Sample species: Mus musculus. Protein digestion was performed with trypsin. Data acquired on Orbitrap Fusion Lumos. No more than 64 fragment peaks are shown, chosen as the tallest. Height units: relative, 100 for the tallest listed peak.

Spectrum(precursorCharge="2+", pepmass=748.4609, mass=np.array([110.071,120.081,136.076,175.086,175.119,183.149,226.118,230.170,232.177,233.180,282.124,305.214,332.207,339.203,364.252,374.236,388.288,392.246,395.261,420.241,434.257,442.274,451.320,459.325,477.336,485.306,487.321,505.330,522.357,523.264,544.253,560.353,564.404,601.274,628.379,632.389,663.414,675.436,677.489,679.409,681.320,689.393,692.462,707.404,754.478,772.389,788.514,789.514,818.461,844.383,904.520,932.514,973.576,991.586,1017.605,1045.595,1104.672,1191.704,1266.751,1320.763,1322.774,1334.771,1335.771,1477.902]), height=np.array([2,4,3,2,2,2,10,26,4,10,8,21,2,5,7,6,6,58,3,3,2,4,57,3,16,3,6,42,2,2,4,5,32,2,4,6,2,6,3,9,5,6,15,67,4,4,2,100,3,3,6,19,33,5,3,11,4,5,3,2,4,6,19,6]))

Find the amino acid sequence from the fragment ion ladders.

The precursor ion at m/z 748.4609 carries charge 2+, so its neutral mass is 1494.907 Da.

y series, reading in from the C-terminus, initial value water plus a proton (19.018):
y1 451.320: +432.302 = K(+304.21)
y2 564.404: +113.084 = L/I
y3 692.462: +128.058 = Q
y4 789.514: +97.052 = P
y? 991.586: +202.072 = possibly A + M, or C + V, or D + S (order not shown)
y? 1104.672: +113.086 = L/I
Intact peptide (MH+) less the final y ion: 391.24 = S with the terminal +304.21

Starting from a proton (1.007), the b series reads from the N-terminus:
b1 392.246: +391.239 = S with the terminal +304.21
b2 505.330: +113.084 = L/I
b? 707.404: +202.074 = possibly A + M, or C + V, or D + S (order not shown)
b? 932.514: +225.110 = possibly P + Q (order not shown)
b? 1045.595: +113.081 = L/I
Delta (MH+ - H2O - last b): 432.31 = K(+304.21)

Sequence with mass gaps: [TMTpro]-SL<gap 202.074>PQLK[TMTpro]. Each L may be isoleucine.

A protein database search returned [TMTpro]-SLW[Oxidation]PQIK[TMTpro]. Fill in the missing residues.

- W[Oxidation]: calculated 202.074, observed 202.074
The whole peptide comes to 1494.906 Da, against 1494.907 measured.

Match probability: 90%
Ions assigned:
789.514,y4
707.404,b3
392.246,b1
451.320,y1
505.330,b2
564.404,y2
305.214,whole tag
932.514,b5
477.336,a2
692.462,y3
1045.595,b6
226.118,int(PQ)
679.409,a3
364.252,a1
689.393,b3-H2O
487.321,b2-H2O
675.436,y3-NH3
904.520,a5
991.586,y5
339.203,int(PQI)
1104.672,y6
395.261,y4++
1017.605,a6